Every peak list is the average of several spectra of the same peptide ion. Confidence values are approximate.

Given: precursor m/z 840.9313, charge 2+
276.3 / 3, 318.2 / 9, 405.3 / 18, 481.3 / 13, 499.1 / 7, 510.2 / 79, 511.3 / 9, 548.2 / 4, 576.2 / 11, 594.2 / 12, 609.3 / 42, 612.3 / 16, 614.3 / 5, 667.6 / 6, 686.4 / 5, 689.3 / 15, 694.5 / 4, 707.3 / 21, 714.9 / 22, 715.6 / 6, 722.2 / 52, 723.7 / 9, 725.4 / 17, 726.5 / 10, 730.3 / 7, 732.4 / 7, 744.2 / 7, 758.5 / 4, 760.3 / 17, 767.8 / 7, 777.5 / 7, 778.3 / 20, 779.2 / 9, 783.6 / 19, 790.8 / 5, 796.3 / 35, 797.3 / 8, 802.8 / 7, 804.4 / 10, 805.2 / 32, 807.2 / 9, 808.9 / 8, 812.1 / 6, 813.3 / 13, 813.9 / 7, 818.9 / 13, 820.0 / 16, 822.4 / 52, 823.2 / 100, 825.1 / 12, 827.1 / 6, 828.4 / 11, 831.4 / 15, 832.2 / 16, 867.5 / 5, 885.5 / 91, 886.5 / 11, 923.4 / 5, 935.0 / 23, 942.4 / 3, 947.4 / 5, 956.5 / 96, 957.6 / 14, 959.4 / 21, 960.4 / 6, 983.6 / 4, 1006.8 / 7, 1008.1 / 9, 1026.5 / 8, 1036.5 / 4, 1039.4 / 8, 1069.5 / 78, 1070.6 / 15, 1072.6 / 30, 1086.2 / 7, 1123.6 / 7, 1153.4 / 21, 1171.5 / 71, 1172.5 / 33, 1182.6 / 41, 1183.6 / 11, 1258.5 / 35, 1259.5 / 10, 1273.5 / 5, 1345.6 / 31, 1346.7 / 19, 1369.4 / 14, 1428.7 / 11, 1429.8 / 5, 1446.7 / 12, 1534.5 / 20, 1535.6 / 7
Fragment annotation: 510.2 -> y4, 609.3 -> y5, 722.2 -> y6, 885.5 -> y7, 956.5 -> y8, 1069.5 -> y9, 1182.6 -> y10, 1345.6 -> y11, 1446.7 -> y12, 499.1 -> b4, 612.3 -> b5, 725.4 -> b6, 796.3 -> b7, 959.4 -> b8, 1072.6 -> b9, 1171.5 -> b10, 1258.5 -> b11, 1534.5 -> b13, 867.5 -> y7-H2O, 1428.7 -> y12-H2O, 318.2 -> b3-H2O, 594.2 -> b5-H2O, 707.3 -> b6-H2O, 778.3 -> b7-H2O, 1153.4 -> b10-H2O, 511.3 -> y4+i, 726.5 -> b6+i, 779.2 -> b7-H2O+i, 797.3 -> b7+i, 886.5 -> y7+i, 957.6 -> y8+i, 960.4 -> b8+i, 1070.6 -> y9+i, 1172.5 -> b10+i, 1183.6 -> y10+i, 1259.5 -> b11+i, 1346.7 -> y11+i, 1535.6 -> b13+i
First choice: M[Oxidation]STYLLAYIVSEFK (0.99)
Calculated mass: 1679.8480 Da
Cleavages seen: 11 of 13
Order taken from the database: M1-S2, E12-F13

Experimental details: In terms of species, the sample is from Rattus norvegicus. Frag. method: CID. MS2 resolution: low (0.5 m/z tolerance).